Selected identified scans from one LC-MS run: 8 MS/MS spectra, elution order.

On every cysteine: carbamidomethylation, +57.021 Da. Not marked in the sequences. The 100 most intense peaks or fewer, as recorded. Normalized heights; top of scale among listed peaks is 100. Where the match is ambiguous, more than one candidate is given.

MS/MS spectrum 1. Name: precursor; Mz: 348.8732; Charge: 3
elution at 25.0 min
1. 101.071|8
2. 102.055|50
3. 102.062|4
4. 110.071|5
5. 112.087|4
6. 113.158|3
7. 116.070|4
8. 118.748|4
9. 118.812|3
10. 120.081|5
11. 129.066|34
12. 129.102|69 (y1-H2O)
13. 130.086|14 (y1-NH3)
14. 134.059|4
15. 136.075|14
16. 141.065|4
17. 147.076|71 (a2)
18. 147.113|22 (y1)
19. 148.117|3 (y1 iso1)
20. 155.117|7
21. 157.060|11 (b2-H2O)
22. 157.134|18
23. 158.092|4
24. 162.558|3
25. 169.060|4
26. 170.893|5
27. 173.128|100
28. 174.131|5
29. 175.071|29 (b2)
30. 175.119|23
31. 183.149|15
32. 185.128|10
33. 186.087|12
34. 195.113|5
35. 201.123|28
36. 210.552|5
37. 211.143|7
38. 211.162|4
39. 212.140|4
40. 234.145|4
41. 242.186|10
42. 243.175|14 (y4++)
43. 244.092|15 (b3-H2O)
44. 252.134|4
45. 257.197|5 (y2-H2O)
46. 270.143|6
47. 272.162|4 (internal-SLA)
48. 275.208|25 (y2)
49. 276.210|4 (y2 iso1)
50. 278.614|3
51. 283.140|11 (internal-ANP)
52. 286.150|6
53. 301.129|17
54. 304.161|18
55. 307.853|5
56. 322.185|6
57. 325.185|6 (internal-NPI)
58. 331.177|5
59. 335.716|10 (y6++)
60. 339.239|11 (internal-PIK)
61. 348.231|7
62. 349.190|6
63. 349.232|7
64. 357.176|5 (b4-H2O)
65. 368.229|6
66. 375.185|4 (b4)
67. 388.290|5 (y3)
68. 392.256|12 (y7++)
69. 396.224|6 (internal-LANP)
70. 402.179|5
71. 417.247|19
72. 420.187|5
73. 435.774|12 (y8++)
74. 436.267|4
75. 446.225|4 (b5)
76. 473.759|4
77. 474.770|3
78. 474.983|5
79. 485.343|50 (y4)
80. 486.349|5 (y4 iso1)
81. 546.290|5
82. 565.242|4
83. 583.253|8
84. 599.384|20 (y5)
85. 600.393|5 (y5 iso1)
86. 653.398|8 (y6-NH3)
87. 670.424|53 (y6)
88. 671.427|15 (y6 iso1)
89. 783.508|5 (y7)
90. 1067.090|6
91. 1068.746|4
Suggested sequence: SSSLANPIKK
Confidence: confident, 99%
Theoretical neutral mass: 1043.5975 Da | Error: +0.2 ppm | Organism: Marchantia polymorpha

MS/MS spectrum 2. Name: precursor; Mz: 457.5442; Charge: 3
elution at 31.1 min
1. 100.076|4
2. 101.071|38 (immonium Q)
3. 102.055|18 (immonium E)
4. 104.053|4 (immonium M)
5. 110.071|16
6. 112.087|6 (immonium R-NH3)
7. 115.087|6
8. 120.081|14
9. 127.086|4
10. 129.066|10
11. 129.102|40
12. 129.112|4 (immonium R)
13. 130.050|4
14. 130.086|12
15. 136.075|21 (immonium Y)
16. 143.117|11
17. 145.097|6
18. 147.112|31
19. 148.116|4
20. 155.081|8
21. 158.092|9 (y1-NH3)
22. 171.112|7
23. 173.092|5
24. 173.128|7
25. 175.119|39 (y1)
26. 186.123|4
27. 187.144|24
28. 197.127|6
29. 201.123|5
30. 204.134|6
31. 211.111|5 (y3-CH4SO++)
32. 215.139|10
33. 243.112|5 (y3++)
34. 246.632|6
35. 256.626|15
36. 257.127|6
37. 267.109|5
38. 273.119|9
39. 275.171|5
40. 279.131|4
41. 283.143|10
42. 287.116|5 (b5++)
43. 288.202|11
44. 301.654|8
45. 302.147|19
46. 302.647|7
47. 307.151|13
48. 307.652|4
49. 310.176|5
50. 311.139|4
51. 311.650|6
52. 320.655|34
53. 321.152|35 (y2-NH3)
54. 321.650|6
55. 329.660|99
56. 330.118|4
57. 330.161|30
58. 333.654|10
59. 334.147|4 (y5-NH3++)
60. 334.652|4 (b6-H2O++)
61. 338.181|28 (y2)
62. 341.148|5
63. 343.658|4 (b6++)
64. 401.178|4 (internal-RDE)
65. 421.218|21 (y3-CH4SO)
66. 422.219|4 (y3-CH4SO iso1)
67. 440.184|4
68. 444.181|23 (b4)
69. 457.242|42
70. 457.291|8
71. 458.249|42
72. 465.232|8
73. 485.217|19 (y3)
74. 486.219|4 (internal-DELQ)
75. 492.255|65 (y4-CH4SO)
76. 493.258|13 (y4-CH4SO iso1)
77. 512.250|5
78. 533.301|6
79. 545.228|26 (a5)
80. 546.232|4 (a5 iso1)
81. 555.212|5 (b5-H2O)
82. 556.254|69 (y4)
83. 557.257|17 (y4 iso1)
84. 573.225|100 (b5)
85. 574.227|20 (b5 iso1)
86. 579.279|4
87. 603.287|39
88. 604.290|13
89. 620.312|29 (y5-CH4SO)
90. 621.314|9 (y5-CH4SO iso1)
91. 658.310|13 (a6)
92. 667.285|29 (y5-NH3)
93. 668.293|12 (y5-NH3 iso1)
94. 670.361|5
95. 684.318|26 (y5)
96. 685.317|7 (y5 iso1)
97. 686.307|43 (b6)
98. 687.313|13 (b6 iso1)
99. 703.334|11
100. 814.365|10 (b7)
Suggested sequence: GDRDELQAM(+15.99)YR with an M+1 precursor
Confidence: confident, 99%
Theoretical neutral mass: 1368.6092 Da

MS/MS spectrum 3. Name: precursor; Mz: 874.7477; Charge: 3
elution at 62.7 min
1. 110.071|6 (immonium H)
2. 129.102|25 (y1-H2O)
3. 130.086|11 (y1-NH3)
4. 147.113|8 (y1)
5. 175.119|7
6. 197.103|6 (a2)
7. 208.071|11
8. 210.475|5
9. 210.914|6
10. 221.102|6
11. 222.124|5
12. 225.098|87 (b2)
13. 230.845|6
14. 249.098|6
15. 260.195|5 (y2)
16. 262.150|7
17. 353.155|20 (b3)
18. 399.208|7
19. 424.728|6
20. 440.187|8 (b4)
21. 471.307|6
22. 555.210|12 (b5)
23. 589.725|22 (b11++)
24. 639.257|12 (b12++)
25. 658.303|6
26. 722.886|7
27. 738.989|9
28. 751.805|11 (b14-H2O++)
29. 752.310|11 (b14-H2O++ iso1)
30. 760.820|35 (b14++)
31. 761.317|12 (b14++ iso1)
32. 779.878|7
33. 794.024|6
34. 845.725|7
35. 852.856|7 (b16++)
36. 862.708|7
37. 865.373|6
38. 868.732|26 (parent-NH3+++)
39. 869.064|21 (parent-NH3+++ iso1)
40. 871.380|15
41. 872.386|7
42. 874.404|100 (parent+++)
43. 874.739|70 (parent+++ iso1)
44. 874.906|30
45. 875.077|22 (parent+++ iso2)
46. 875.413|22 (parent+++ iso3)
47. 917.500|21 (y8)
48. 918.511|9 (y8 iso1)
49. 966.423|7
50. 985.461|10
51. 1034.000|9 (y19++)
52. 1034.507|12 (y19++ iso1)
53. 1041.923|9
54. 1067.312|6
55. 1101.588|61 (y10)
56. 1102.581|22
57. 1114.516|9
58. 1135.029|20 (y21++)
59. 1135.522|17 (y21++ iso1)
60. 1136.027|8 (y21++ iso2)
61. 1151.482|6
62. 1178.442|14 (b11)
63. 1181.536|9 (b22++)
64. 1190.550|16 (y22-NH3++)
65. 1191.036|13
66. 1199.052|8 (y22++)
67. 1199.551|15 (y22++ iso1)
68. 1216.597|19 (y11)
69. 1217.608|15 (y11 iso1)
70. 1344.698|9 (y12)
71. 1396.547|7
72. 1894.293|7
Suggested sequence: SHQSN(+0.98)GNHAEDVKDPSPGLNEFLK with an M+1 precursor
Confidence: fairly confident, 90%
Theoretical neutral mass: 2620.2154 Da | Organism: Marchantia polymorpha

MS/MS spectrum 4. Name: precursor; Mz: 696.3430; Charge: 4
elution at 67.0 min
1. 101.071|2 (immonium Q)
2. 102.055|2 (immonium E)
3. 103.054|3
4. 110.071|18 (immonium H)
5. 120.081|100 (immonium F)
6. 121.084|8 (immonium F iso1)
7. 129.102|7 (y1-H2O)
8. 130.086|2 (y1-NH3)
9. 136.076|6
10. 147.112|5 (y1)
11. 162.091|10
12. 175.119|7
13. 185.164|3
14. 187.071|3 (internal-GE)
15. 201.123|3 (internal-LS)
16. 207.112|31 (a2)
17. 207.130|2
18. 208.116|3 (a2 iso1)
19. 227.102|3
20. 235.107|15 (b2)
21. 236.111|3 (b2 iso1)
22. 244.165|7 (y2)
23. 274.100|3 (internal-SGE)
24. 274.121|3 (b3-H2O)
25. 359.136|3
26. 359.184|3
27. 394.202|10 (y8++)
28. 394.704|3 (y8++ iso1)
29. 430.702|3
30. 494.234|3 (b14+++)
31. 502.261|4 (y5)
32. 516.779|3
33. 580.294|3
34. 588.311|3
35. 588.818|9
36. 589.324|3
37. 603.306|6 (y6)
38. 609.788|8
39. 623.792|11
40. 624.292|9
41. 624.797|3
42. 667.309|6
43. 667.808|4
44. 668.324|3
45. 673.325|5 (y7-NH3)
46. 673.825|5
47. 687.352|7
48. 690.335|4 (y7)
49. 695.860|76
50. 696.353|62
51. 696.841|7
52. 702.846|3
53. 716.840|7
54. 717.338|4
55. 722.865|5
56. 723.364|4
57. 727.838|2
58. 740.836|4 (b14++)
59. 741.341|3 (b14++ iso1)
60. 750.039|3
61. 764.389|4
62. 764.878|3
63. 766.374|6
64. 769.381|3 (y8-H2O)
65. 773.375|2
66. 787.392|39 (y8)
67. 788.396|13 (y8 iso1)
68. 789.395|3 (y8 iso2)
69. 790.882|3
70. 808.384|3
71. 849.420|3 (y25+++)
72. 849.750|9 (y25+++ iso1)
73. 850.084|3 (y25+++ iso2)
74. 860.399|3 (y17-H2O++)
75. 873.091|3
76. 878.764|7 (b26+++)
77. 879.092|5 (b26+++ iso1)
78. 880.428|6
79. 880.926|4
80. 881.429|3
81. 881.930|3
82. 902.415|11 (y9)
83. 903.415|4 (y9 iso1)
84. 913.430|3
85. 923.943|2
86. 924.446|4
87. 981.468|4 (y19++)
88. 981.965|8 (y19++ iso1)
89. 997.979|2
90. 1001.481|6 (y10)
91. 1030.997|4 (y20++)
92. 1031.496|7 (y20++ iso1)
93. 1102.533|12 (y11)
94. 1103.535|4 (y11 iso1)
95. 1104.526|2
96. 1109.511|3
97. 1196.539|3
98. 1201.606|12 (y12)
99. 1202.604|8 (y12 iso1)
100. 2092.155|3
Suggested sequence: FSGELSVVHSDGQHVVTVDPSTGNSPK with an M+2 precursor
Confidence: fairly confident, 85%
Other contenders: FSGELSVVHSDGQ(+0.98)HVVTVDPSTGNSPK with an M+1 precursor [doubtful, 10%]
Either deamidation, or the instrument picked a heavier isotope.
Theoretical neutral mass: 2779.3413 Da | Organism: Marchantia polymorpha

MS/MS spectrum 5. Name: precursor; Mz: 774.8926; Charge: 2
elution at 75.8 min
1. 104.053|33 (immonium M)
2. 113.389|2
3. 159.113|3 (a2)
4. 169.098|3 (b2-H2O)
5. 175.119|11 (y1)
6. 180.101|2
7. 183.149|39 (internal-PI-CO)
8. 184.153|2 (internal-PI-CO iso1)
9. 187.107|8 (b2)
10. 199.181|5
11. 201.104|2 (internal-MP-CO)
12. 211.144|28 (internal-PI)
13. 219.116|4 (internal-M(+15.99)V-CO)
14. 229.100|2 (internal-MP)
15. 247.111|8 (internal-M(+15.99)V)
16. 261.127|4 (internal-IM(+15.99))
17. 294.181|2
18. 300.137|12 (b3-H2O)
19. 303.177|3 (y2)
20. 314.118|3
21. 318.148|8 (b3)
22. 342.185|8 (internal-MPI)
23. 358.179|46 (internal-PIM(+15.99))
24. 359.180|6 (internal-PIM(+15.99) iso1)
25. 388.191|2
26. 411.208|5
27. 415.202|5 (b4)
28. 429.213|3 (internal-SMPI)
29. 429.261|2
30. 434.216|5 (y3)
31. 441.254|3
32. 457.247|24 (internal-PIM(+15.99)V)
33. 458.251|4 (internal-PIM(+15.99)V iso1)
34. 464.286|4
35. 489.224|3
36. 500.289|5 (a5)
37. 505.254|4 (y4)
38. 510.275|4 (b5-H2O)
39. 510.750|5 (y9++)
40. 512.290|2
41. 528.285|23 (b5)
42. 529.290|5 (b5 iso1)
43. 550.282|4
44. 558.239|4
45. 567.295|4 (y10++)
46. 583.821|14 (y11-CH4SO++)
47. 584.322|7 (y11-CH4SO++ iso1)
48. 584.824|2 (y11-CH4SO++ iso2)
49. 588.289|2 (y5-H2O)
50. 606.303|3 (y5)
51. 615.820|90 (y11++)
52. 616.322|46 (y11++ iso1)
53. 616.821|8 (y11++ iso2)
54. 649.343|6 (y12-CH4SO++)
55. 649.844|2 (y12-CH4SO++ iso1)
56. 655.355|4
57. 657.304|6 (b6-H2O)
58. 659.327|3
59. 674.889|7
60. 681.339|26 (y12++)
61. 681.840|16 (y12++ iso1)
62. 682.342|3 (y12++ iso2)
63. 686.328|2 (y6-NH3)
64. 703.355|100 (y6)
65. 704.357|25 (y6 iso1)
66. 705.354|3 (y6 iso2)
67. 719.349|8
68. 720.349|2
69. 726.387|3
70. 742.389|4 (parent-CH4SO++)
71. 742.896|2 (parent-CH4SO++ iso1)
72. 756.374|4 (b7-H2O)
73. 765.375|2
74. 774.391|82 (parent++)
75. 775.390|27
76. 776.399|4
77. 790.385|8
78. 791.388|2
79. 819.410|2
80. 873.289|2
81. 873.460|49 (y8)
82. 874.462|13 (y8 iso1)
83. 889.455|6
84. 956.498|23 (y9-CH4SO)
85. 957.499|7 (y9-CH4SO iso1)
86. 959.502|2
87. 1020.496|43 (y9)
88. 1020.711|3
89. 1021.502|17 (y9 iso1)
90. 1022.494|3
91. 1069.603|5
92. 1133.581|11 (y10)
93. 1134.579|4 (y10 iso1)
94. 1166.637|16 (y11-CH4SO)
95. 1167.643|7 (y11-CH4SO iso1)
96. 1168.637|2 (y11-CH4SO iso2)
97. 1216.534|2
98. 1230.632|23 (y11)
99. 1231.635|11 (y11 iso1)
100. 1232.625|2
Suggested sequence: VSMPIM(+15.99)VAPTAMQR with an M+1 precursor
Confidence: confident, 99%
Theoretical neutral mass: 1546.7670 Da

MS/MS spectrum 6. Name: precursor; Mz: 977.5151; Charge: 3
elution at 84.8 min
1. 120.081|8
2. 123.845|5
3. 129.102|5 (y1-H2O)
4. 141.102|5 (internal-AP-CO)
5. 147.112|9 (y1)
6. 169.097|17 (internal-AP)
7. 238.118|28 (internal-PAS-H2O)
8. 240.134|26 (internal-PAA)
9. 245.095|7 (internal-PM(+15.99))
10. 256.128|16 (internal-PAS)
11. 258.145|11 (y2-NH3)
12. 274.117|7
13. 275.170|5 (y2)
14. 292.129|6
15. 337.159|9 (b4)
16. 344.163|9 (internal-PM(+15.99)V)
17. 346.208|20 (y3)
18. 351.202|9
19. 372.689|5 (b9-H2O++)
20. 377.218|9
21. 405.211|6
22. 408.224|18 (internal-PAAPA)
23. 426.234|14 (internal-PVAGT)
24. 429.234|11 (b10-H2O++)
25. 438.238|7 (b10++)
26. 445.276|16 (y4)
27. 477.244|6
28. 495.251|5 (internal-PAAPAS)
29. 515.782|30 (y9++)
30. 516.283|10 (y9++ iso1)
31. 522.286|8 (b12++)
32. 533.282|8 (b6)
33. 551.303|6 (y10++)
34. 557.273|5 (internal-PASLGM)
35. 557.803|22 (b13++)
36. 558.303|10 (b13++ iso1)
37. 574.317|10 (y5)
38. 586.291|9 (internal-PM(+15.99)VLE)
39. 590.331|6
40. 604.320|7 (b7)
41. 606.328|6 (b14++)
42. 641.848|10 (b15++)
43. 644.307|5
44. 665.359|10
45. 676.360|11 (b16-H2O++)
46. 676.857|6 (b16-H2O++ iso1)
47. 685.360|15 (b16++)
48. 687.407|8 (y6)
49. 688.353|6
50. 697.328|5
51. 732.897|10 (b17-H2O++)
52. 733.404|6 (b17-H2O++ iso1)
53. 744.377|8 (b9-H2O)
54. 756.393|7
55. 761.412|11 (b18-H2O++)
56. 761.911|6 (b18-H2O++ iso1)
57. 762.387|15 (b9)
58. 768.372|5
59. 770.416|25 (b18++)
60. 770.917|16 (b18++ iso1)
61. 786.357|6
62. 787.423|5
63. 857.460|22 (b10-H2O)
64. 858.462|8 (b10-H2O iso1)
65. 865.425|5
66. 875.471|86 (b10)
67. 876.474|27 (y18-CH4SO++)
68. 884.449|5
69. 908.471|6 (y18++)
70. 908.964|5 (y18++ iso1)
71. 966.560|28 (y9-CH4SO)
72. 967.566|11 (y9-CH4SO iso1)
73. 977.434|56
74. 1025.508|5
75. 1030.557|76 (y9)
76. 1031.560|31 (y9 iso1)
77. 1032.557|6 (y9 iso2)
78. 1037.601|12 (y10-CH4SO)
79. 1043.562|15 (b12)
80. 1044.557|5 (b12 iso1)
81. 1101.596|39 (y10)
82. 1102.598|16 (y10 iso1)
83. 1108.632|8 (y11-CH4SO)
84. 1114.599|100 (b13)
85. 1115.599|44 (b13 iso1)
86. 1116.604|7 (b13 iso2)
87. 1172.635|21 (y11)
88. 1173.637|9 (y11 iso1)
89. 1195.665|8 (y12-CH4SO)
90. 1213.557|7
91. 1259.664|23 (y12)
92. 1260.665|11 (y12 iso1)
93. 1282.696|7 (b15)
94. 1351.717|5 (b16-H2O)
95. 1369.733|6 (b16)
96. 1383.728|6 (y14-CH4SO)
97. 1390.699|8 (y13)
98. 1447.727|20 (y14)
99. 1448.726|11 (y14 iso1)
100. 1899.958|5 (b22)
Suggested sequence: HAGAPVAGTIPAAPASLGMSAAPM(+15.99)VLEVAQK with an M+1 precursor
Confidence: fairly confident, 95%
Theoretical neutral mass: 2928.5201 Da | Organism: Marchantia polymorpha

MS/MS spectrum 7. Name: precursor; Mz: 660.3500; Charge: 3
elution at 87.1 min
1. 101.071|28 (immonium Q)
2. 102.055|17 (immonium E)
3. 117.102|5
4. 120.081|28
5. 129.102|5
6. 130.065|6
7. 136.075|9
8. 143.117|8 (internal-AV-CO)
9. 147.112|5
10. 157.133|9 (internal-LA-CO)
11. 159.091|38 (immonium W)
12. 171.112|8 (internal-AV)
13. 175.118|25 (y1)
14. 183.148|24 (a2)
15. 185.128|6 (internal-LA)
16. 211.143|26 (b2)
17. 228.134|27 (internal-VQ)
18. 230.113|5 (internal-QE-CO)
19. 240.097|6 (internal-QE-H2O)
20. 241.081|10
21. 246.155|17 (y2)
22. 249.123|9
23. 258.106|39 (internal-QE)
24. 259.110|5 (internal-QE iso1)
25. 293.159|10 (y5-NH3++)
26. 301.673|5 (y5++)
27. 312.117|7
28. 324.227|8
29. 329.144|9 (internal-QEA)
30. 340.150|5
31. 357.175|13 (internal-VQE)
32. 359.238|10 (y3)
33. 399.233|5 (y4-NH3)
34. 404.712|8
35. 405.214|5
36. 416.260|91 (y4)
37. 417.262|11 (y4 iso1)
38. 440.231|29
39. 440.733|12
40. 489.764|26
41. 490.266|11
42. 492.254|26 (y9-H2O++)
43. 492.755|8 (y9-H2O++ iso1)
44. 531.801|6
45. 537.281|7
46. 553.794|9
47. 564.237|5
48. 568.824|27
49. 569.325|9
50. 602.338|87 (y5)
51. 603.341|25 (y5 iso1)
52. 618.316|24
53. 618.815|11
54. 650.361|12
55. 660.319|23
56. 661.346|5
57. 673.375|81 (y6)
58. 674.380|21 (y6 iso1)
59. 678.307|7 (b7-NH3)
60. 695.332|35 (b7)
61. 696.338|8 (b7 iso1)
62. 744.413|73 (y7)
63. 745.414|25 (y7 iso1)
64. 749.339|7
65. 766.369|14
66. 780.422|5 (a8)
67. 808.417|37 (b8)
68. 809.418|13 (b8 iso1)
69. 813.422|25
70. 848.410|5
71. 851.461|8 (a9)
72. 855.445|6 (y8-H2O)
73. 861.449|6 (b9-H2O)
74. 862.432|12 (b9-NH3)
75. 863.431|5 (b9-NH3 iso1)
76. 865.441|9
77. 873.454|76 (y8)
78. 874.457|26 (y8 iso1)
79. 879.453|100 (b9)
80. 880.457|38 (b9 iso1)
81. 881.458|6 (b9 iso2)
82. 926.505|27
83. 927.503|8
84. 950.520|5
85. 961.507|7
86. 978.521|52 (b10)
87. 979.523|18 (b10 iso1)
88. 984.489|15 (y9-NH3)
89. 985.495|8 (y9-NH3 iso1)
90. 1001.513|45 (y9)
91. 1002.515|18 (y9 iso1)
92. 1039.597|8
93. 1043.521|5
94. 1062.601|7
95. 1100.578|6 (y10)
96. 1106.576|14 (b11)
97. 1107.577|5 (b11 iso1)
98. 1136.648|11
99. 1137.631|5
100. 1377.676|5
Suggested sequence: IPNGPSELAVQEAAWGLAR
Confidence: confident, 98%
Theoretical neutral mass: 1978.0272 Da | Error: +0.5 ppm

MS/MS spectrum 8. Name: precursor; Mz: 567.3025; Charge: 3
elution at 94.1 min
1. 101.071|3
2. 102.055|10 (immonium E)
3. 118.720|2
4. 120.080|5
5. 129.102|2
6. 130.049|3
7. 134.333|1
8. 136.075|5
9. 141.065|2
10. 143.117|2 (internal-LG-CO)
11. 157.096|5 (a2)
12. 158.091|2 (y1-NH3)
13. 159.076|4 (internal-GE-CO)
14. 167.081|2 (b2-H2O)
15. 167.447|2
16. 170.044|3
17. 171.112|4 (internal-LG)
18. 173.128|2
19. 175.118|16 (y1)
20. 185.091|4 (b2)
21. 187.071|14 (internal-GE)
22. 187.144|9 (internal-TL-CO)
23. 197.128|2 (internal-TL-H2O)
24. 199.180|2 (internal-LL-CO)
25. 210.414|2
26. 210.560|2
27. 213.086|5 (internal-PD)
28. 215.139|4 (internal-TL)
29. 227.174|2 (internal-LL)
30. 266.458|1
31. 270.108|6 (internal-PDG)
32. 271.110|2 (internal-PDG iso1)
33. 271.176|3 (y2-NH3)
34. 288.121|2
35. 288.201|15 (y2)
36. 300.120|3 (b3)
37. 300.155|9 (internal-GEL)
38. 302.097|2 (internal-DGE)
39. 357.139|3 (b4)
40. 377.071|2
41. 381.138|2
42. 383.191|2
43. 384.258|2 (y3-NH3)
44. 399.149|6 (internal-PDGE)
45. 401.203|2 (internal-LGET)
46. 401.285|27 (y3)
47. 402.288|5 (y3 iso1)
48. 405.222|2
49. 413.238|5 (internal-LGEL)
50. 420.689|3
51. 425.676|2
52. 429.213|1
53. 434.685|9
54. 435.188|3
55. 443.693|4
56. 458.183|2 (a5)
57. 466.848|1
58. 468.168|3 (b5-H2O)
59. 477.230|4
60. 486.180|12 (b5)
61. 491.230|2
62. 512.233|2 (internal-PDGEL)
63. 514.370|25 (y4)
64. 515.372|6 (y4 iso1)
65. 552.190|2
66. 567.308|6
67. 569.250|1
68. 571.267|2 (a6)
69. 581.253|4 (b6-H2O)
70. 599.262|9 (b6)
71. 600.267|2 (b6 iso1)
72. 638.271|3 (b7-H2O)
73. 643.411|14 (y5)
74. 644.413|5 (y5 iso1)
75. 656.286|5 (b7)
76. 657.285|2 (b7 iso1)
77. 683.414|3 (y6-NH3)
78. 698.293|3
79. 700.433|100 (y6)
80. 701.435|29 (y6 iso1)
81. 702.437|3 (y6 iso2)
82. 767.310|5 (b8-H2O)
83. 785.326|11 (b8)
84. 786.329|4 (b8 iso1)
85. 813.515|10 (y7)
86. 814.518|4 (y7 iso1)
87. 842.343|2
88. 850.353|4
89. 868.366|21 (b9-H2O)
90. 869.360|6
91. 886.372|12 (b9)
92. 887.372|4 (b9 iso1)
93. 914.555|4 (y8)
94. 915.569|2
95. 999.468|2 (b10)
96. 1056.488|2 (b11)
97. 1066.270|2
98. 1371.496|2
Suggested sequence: SPDGELGETLGELLIR with an M+1 precursor
Confidence: confident, 99%
Theoretical neutral mass: 1697.8836 Da | Organism: Marchantia polymorpha

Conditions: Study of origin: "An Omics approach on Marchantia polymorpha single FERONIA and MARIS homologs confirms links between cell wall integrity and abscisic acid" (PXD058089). The specimen is from Marchantia polymorpha. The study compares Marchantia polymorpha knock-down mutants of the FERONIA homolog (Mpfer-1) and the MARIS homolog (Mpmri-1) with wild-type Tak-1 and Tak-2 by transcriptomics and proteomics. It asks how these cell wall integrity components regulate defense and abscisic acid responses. Recorded for this sample: run type: fraction series; material: thallus with rhizoids; pooled conditions: Tak-1, Tak-2, Mpfer-1, Mpmri-1; extract: strong cation exchange fractionation; fraction: SCX fraction 8. For digestion, trypsin was used. Fragmentation: HCD; instrument: Q Exactive Plus.